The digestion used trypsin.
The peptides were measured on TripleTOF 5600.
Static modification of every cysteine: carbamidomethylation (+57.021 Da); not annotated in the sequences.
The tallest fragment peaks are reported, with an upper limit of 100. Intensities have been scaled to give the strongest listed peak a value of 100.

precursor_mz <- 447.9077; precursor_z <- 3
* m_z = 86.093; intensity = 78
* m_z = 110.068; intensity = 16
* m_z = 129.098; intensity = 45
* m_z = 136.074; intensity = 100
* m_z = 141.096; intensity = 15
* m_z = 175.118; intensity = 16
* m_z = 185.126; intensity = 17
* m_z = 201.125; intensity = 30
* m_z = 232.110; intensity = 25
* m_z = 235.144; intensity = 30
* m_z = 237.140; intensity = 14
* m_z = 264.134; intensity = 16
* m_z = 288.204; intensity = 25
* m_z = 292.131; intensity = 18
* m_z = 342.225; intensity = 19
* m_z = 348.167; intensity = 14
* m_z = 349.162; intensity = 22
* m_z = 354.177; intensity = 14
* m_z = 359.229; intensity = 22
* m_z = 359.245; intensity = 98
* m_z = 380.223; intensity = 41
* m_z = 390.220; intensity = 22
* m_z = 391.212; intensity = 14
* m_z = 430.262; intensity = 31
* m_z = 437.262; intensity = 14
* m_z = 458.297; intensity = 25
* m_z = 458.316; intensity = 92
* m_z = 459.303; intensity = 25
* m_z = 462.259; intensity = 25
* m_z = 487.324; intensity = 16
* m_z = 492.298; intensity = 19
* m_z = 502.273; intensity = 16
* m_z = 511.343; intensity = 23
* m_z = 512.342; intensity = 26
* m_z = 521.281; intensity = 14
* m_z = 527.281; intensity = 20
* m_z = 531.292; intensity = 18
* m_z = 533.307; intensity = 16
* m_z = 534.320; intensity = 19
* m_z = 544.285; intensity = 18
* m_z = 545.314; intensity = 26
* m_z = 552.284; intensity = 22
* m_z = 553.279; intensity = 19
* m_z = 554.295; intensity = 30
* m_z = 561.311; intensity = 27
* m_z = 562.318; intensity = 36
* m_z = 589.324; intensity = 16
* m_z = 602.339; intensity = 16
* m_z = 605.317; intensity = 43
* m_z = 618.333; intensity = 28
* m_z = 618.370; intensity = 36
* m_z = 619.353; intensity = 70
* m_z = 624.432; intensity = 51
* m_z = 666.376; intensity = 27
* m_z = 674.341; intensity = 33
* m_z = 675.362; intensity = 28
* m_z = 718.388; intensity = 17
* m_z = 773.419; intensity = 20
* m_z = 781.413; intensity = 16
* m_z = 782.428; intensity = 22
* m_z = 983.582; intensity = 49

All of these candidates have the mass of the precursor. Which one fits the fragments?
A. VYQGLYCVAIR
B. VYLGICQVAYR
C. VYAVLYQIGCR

A, peptide VYQGLYCVAIR.

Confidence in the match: firm
Fragment annotation:
136.074: immonium Y
175.118: y1
235.144: a2
288.204: y2
359.245: y3
391.212: y6^2
458.316: y4
544.285: b5-17
561.311: b5
618.333: y5
781.413: y6